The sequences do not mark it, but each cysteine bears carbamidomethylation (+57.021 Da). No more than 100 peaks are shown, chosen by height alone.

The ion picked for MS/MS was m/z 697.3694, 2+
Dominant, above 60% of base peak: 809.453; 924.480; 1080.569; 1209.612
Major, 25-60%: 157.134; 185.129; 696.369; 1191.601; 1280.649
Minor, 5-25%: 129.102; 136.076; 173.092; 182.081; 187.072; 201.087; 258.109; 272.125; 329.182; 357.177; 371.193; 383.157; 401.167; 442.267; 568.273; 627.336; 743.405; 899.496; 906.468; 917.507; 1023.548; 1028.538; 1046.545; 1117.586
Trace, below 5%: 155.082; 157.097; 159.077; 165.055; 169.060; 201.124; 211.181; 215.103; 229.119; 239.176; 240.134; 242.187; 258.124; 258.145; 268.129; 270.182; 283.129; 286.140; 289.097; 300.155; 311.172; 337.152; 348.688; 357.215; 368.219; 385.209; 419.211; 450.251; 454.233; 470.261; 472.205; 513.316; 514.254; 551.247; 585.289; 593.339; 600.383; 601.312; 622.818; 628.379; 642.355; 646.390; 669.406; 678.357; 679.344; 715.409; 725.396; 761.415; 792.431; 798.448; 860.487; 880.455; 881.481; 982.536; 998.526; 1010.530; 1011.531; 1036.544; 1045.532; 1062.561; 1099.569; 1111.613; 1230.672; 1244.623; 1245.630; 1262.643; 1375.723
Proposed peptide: IAEGVDIKRETY (prob. 0.99)
Modifications: none | Elemental formula: C61H100N16O21 | Precursor mass error: -0.5 ppm | Bonds covered: 9 of 11 | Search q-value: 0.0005 | Source protein: Succinate--CoA ligase [GDP-forming] subunit beta, mitochondrial (sucg-1, P53589) | Residues: 126-137 | Organism: Caenorhabditis elegans | Order not shown by the fragments: I7-K8, R9-E10
Fragment assignments: y1 182.08; y2 283.13; y4 568.27; y6 809.45; y7 924.48; y8 1023.55; y9 1080.57; y10 1209.61; y11 1280.65; b2 185.13; b4 371.19; b5 470.26; b6 585.29; b10 1111.61; y4-NH3 551.25; y5-H2O 678.36; y5-NH3 679.34; y6-NH3 792.43; y7-H2O 906.47; y7-NH3 2+ 454.23; y9-H2O 1062.56; y10-H2O 1191.60; y11-H2O 1262.64; a2 157.13; a5 442.27; internal GV-CO 129.10; internal GV 157.10; internal EG-CO 159.08; internal EG-H2O 169.06; internal AE-CO 173.09; internal EG 187.07; internal AE 201.09; internal DI-CO 201.12; internal VD 215.10; internal DI 229.12; internal IK 242.19; internal AEG 258.11; internal EGV-H2O 268.13; internal GVD 272.13; internal EGV 286.14; internal AEGV 357.18; internal DIK 357.22; internal GVDI 385.21; internal EGVD 401.17; internal DIKR 513.32; imm Y 136.08

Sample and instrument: This one is from Caenorhabditis elegans. Recorded for this sample: strain: syp-4::ha(ie29); gfp::cosa-1(meIs8); genotype: HA-tagged SYP-4, GFP-tagged COSA-1; material: meiotic nuclei from germline; time: young adult (48 hours after L1); medium: peptone-enriched nematode growth medium with E. coli OP50; treatment: bait: anti-HA antibody (SYP-4::HA); extract: anti-HA immunoprecipitation, in-gel digestion. Proteolytic enzyme: chymotrypsin.